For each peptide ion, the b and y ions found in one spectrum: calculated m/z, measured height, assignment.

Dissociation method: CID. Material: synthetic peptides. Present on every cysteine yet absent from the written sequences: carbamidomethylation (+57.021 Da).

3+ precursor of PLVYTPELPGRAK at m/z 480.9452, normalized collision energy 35
147.113,13 (y_1)
211.144,161 (b_2)
216.140,6 (y_4²⁺)
218.150,17 (y_2)
264.666,492 (y_5²⁺)
310.213,75 (b_3)
321.208,174 (y_6²⁺)
374.251,79 (y_3)
431.272,113 (y_4)
434.256,217 (y_8²⁺)
473.276,294 (b_4)
484.780,29 (y_9²⁺)
528.325,999 (y_5)
566.311,250 (y_10²⁺)
574.324,173 (b_5)
612.343,31 (b_11²⁺)
615.846,993 (y_11²⁺)
641.409,85 (y_6)
647.861,40 (b_12²⁺)
671.376,25 (b_6)
672.388,224 (y_12²⁺)
770.452,15 (y_7)
800.419,445 (b_7)
867.505,31 (y_8)
913.503,90 (b_8)
968.552,3 (y_9)
1010.556,2 (b_9)

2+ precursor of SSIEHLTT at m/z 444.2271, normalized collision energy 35
175.071,143 (b_2)
221.113,85 (y_2)
236.132,1 (y_4²⁺)
288.155,25 (b_3)
334.174,13 (b_6²⁺)
334.197,13 (y_3)
357.195,221 (y_6²⁺)
384.698,512 (b_7²⁺)
400.711,32 (y_7²⁺)
417.198,212 (b_4)
471.256,73 (y_4)
554.257,46 (b_5)
600.299,223 (y_5)
667.341,186 (b_6)
713.383,381 (y_6)
768.389,999 (b_7)
800.415,17 (y_7)

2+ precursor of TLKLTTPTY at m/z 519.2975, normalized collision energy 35
182.081,177 (y_1)
215.139,199 (b_2)
279.186,4 (b_5²⁺)
283.129,82 (y_2)
343.234,83 (b_3)
378.237,25 (b_7²⁺)
380.182,941 (y_3)
412.232,5 (y_7²⁺)
428.761,280 (b_8²⁺)
456.318,94 (b_4)
481.229,990 (y_4)
557.366,977 (b_5)
582.277,50 (y_5)
658.413,999 (b_6)
695.361,136 (y_6)
755.466,47 (b_7)
823.456,730 (y_7)
856.514,492 (b_8)
936.540,7 (y_8)

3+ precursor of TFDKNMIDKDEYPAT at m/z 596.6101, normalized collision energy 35
191.103,2 (y_2)
249.123,31 (b_2)
288.155,82 (y_3)
364.150,14 (b_3)
369.168,7 (b_6²⁺)
412.195,46 (y_7²⁺)
425.710,36 (b_7²⁺)
451.219,20 (y_4)
469.709,8 (y_8²⁺)
483.223,11 (b_8²⁺)
492.245,8 (b_4)
526.251,9 (y_9²⁺)
547.271,36 (b_9²⁺)
580.261,10 (y_5)
591.771,1 (y_10²⁺)
604.784,33 (b_10²⁺)
606.288,14 (b_5)
669.306,106 (b_11²⁺)
695.288,2 (y_6)
712.840,3 (y_12²⁺)
737.329,77 (b_6)
750.837,872 (b_12²⁺)
770.353,71 (y_13²⁺)
799.364,83 (b_13²⁺)
823.383,6 (y_7)
834.882,999 (b_14²⁺)
843.888,6 (y_14²⁺)
850.413,41 (b_7)
938.410,33 (y_8)
965.440,41 (b_8)
1051.494,1 (y_9)
1093.535,2 (b_9)
1208.562,1 (b_10)
1337.604,1 (b_11)
1500.667,1 (b_12)